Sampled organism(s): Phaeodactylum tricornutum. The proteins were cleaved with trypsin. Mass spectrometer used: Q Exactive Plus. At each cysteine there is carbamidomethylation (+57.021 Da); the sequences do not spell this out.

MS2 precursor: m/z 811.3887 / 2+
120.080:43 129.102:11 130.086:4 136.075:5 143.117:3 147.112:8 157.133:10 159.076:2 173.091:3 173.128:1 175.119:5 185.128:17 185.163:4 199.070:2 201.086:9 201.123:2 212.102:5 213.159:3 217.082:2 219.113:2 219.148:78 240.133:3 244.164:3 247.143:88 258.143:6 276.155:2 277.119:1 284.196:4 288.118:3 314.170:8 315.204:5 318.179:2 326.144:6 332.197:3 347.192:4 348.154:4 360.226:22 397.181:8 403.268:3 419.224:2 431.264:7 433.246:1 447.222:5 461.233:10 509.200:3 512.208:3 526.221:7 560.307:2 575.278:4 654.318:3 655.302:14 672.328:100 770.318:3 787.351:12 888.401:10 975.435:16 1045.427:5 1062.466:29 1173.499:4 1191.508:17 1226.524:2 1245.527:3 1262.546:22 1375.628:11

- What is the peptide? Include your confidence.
  FVIAESSTDPNNAEK
Confidence in the match: very high, 99%

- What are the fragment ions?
  y6 at 672.328 | b2 at 247.143 | a2 at 219.148 | imm(F) at 120.080 | y10 at 1062.466 | b3 at 360.226 | y12 at 1262.546 | internal-IA at 185.128 | y11 at 1191.508 | y9 at 975.435 | y6-NH3 at 655.302 | y7 at 787.351 | y1-H2O at 129.102 | y13 at 1375.628 | internal-IA-CO at 157.133 | y4 at 461.233 | y8 at 888.401 | internal-AE at 201.086 | internal-PNNA at 397.181 | internal-IAE at 314.170 | y1 at 147.112 | internal-PNNAE at 526.221 | b4 at 431.264 | internal-PNN at 326.144 | y2-H2O at 258.143 | internal-PN at 212.102 | y11-H2O at 1173.499 | internal-VIA at 284.196 | internal-VI-CO at 185.163 | y3 at 347.192 | y1-NH3 at 130.086 | y5 at 575.278 | internal-VI at 213.159 | y6-H2O at 654.318 | y12-NH3 at 1245.527 | a4 at 403.268 | internal-AES at 288.118 | internal-AE-CO at 173.091 | y2 at 276.155 | internal-ES-H2O at 199.070 | b5 at 560.307 | internal-ES at 217.082

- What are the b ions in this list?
  b2, b3, b4 and b5.

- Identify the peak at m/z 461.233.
  Peak at m/z 461.233, assigned y4: the last 4 residues (NAEK), charge 1+.

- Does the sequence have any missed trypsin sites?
  It has none.